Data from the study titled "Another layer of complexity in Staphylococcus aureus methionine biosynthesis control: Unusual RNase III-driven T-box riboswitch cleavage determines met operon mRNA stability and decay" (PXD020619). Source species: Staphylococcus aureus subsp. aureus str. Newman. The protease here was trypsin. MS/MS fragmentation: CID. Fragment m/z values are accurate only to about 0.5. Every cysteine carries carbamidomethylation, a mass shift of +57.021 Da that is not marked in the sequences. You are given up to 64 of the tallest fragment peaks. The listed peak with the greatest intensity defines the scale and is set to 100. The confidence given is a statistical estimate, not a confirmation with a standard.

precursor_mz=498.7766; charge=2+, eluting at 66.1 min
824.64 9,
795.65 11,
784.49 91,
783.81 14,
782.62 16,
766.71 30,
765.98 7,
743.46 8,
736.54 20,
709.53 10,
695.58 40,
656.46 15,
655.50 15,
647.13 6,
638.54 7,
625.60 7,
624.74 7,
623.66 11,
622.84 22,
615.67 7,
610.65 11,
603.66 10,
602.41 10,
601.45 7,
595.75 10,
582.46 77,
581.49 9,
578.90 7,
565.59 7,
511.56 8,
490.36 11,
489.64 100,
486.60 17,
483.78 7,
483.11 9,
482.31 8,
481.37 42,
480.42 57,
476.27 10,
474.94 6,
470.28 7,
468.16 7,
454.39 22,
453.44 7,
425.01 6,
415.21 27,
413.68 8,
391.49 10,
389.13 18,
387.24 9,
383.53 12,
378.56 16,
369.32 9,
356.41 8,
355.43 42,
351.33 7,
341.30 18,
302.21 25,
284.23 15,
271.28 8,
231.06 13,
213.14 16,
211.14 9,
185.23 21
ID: DDAIQLSVK(+8.01)
Confidence: 99%
PTMs: a heavy SILAC label on K9 | Formula: C36[13C]6H73N9[15N]2O16 | Calculated mass: 995.5379 Da | Error: +0.8 ppm | Backbone bonds with an ion: 6 of 8 | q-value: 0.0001 | Observed mass: 995.539 Da
Ions assigned: 213.14 [b2-H2O], 231.06 [b2], 284.23 [b3-H2O], 302.21 [b3], 341.30 [y3], 387.24 [a4], 415.21 [b4], 454.39 [y4], 489.64 [p-H2O++], 582.46 [y5], 638.54 [b6-H2O], 656.46 [b6], 695.58 [y6], 743.46 [b7], 766.71 [y7]